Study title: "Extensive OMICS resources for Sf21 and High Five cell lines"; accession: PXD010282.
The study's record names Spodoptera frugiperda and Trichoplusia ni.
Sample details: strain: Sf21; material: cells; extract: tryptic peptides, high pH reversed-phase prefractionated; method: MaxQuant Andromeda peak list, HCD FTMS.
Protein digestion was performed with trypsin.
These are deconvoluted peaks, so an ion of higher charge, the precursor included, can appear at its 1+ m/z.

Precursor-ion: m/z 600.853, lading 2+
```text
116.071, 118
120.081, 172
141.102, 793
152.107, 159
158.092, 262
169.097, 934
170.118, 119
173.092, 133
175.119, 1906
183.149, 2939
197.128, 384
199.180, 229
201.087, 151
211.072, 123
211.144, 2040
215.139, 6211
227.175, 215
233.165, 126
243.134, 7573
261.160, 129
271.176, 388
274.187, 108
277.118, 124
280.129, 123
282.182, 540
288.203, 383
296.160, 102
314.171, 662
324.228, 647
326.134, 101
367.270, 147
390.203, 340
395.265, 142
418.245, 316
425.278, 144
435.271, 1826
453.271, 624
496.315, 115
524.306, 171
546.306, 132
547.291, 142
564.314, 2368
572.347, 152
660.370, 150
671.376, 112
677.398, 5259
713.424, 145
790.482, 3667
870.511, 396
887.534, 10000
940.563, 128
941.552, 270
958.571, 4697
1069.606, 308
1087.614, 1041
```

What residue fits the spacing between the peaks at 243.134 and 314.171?
Observed 71.037, residue mass 71.037, matched to alanine (A).

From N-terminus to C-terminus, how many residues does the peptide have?
The peptide is 10 residues long.

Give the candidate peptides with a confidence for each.
LEAPLLEFLR
Estimated probability: 0.99

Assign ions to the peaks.
| m/z | ion |
|---|---|
| 120.081 | immonium F |
| 141.102 | int. AP-CO |
| 158.092 | y1-NH3 |
| 169.097 | int. AP |
| 173.092 | int. EA-CO |
| 175.119 | y1 |
| 183.149 | int. PL-CO |
| 199.180 | int. LL-CO |
| 201.087 | int. EA |
| 211.144 | int. PL |
| 215.139 | a2 |
| 227.175 | int. LL |
| 233.165 | int. FL-CO |
| 243.134 | b2 |
| 261.160 | int. FL |
| 271.176 | y2-NH3 |
| 277.118 | int. EF |
| 282.182 | int. APL |
| 288.203 | y2 |
| 296.160 | b3-H2O |
| 314.171 | b3 |
| 324.228 | int. PLL |
| 390.203 | int. LEF |
| 395.265 | int. APLL |
| 418.245 | y3-NH3 |
| 435.271 | y3 |
| 453.271 | int. PLLE |
| 496.315 | a5 |
| 524.306 | b5 |
| 546.306 | y4-H2O |
| 547.291 | y4-NH3 |
| 564.314 | y4 |
| 660.370 | y5-NH3 |
| 677.398 | y5 |
| 713.424 | int. PLLEFL |
| 790.482 | y6 |
| 870.511 | y7-NH3 |
| 887.534 | y7 |
| 940.563 | y8-H2O |
| 941.552 | y8-NH3 |
| 958.571 | y8 |
| 1069.606 | y9-H2O |
| 1087.614 | y9 |

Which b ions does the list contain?
b2, b3 and b5.

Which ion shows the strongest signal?
At m/z 887.534: y7, corresponding to the last 7 residues (PLLEFLR), charge 1+.

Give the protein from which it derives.
Vacuole membrane protein 1 isoform X1 (LOC118274954, A0A9R0EYS4, Spodoptera frugiperda), residues 388 to 397; number of other genes with the same peptide: 1.